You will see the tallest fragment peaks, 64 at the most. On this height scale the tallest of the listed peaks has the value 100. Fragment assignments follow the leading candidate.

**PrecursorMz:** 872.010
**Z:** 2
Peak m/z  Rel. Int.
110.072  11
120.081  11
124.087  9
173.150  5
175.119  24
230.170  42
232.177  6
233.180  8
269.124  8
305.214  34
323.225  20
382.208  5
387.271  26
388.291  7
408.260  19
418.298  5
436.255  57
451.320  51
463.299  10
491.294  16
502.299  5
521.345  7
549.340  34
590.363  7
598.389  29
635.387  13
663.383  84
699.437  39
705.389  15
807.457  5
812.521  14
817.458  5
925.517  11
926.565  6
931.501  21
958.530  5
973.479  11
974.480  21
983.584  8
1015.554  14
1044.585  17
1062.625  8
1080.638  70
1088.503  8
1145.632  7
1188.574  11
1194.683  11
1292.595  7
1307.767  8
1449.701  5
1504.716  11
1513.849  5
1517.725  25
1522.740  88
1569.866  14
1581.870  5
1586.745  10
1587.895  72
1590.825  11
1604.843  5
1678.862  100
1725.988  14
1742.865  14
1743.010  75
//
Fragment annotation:
F immonium 120.08
NPG internal 269.12
cleaved tag 305.21
LNPG internal 382.21
a(1) 408.26
b(1) 436.26
y(1) 451.32
a(2) 521.35
b(2) 549.34
y(2) 598.39
a(3) 635.39
b(3) 663.38
y(3) 699.44
y(4) 812.52
b(5) 817.46
y(5) 926.57
b(6) 931.50
y(6) 983.58
b(7) 1044.59
y(7)-H2O 1062.63
y(7) 1080.64
b(8) 1145.63
y(8) 1194.68
y(9) 1307.77
p 1743.01
Top candidate: (+304.21)-MLNPGNITFK(+304.21)
Probability correct: 99%
Elemental formula: C67[13C]14H133N15[15N]4O20S; Calculated mass: 1742.0046 Da; Explained intensity: 48%; Bond coverage: 9 of 9; Protein match: Acyl-protein thioesterase 1 (LYPLA1, A0A9F2QUW6); Observed mass: 1742.005 Da

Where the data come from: The analysed material came from Python bivittatus. Sample conditions: material: heart ventricle tissue; mixed: pooled feeding timepoints (TMT multiplex). Digestion enzyme: trypsin. Instrument: Q Exactive HF-X. Fragments with a clear isotope pattern were recalculated as singly charged ions.